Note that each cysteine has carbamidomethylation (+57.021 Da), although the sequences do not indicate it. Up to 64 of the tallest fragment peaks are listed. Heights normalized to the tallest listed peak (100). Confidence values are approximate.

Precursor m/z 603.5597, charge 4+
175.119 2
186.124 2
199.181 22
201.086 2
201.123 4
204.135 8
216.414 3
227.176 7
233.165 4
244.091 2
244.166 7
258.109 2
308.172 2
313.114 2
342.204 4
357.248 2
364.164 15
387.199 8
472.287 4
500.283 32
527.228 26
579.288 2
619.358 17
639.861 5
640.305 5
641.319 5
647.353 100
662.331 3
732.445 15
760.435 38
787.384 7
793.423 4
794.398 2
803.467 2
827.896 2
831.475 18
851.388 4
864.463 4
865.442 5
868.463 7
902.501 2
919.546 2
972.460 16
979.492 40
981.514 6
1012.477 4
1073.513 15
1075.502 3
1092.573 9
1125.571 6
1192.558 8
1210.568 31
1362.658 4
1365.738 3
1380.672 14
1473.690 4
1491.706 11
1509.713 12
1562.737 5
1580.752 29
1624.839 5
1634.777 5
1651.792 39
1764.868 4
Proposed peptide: RTELFIAAEGIHTGQFIYCGK (99%)
Calculated monoisotopic mass: 2410.2104 Da
Bonds covered: 16 of 20
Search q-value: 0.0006
Source protein: Large ribosomal subunit protein uL2 (rpl8, Q6P0V6)
Position in protein: 72-92
Observed mass: 2410.210 Da
Stretches of unproven order: R1-E3, G14-Q15, G20-K21
Fragment ions:
175.119 2 unknown
186.124 2 y2-H2O
199.181 22 unknown
201.086 2 int AE
201.123 4 unknown
204.135 8 y2
216.414 3 unknown
227.176 7 unknown
233.165 4 unknown
244.091 2 unknown
244.166 7 unknown
258.109 2 int AEG
308.172 2 int GIH
313.114 2 unknown
342.204 4 unknown
357.248 2 unknown
364.164 15 y3
387.199 8 b3
472.287 4 a4
500.283 32 b4
527.228 26 y4
579.288 2 unknown
619.358 17 a5
639.861 5 unknown
640.305 5 y5
641.319 5 unknown
647.353 100 b5
662.331 3 y11²⁺
732.445 15 a6
760.435 38 b6
787.384 7 y6
793.423 4 unknown
794.398 2 unknown
803.467 2 unknown
827.896 2 unknown
831.475 18 b7
851.388 4 unknown
864.463 4 unknown
865.442 5 unknown
868.463 7 unknown
902.501 2 b8
919.546 2 unknown
972.460 16 y8
979.492 40 unknown
981.514 6 unknown
1012.477 4 unknown
1073.513 15 y9
1075.502 3 unknown
1092.573 9 unknown
1125.571 6 unknown
1192.558 8 y10-H2O
1210.568 31 y10
1362.658 4 y12-H2O
1365.738 3 unknown
1380.672 14 y12
1473.690 4 unknown
1491.706 11 y13-H2O
1509.713 12 y13
1562.737 5 y14-H2O
1580.752 29 y14
1624.839 5 b15
1634.777 5 y15-NH3
1651.792 39 y15
1764.868 4 y16

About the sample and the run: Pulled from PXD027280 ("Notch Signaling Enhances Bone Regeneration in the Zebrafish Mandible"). This one is from Danio rerio. Digestion enzyme: trypsin. The experiment used Q Exactive HF as its mass spectrometer. Processing: isotope clusters collapsed and converted to charge 1; other peaks left as measured.